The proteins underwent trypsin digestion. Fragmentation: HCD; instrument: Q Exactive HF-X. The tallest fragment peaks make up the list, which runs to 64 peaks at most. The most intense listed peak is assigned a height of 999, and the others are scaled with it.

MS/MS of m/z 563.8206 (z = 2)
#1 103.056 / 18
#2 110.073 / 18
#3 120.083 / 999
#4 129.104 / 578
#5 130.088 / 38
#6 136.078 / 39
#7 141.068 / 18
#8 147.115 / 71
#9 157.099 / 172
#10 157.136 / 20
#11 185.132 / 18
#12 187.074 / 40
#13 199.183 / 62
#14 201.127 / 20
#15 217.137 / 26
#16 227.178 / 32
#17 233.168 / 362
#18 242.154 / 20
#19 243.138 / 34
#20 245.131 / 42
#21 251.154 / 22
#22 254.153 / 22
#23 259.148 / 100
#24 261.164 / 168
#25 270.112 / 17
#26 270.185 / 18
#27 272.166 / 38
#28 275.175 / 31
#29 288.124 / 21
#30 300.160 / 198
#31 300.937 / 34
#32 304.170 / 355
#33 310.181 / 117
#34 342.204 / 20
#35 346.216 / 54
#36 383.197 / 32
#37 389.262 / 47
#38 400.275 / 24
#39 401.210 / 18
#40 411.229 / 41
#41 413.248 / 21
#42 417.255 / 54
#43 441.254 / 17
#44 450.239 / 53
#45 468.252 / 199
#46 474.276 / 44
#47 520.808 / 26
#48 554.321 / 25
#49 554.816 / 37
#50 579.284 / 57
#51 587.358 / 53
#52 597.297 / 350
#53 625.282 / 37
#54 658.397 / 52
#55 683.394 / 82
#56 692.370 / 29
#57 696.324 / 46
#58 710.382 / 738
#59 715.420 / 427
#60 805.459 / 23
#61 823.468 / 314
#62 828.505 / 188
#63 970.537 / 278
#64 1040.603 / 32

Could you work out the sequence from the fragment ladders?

Precursor m/z = 563.8206, charge = 2+, neutral mass = 1125.627 Da.

y ions, from the C-terminus, starting at water plus a proton (19.018):
y1 147.115: +128.097 = K
y2 310.181: +163.066 = Y
y3 411.229: +101.048 = T
y4 468.252: +57.023 = G
y5 597.297: +129.045 = E
y6 710.382: +113.085 = L/I
y7 823.468: +113.086 = L/I
y8 970.537: +147.069 = F
Delta (MH+ - last y): 156.10 = a gap that could be R, or G + V

b series | from N-terminus | start H+ (1.007):
b ion 157.099: +156.092 = a gap that could be R, or G + V
b ion 304.170: +147.071 = F
b ion 417.255: +113.085 = L/I

These singly charged ions give only part of the sequence: {156.092}FLLEGTYK. L stands for leucine or isoleucine, which have the same mass.

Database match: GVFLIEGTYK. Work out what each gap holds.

156.092: GV, 156.090 by calculation
The whole peptide comes to 1125.607 Da, against 1125.627 measured.

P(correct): 99%
Peak annotations: 147.115 is y1, 310.181 is y2, 411.229 is y3, 468.252 is y4, 597.297 is y5, 710.382 is y6, 823.468 is y7, 970.537 is y8, 157.099 is b2, 304.170 is b3, 417.255 is b4, 130.088 is y1-NH3, 450.239 is y4-H2O, 579.284 is y5-H2O, 692.370 is y6-H2O, 805.459 is y7-H2O, 129.104 is a2, 389.262 is a4, 554.816 is precursor-H2O²⁺, 187.074 is internal EG, 199.183 is internal LI-CO, 227.178 is internal LI, 233.168 is internal FL-CO, 243.138 is internal IE, 261.164 is internal FL, 270.112 is internal EGT-H2O, 288.124 is internal EGT, 300.160 is internal IEG, 401.210 is internal IEGT, 413.248 is internal LIEG, 120.083 is immonium F, 136.078 is immonium Y